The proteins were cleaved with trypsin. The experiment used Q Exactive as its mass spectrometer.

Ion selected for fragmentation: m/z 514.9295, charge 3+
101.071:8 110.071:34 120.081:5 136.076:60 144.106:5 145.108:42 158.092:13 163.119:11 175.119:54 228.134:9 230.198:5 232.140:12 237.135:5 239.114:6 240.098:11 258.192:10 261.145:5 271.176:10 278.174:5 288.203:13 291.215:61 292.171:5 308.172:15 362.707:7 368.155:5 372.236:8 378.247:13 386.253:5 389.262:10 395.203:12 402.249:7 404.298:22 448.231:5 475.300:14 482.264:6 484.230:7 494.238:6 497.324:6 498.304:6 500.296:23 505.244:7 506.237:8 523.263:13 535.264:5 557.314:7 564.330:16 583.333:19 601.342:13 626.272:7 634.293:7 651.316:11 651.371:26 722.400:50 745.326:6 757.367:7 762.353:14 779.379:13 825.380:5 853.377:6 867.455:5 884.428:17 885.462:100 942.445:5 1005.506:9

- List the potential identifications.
  #1 (+144.10)-INQTYQQQYGR - confident, 99%

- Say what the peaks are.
  - y1, 175.119
- y2, 232.140
- y3, 395.203
- y4, 523.263
- y5, 651.316
- y6, 779.379
- y7, 942.445
- b1, 258.192
- b2, 372.236
- b3, 500.296
- b4, 601.342
- y1-NH3, 158.092
- y4-NH3, 506.237
- y5-NH3, 634.293
- y6-NH3, 762.353
- b4-H2O, 583.333
- a1, 230.198
- imm. Q, 101.071
- imm. Y, 136.076
- intact tag, 145.108

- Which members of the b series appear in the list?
  b1, b2, b3 and b4.

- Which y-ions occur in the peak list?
  y1, y2, y3, y4, y5, y6 and y7.

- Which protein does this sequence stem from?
  Annexin A4 (Anxa4, P97429), residues 124 to 134.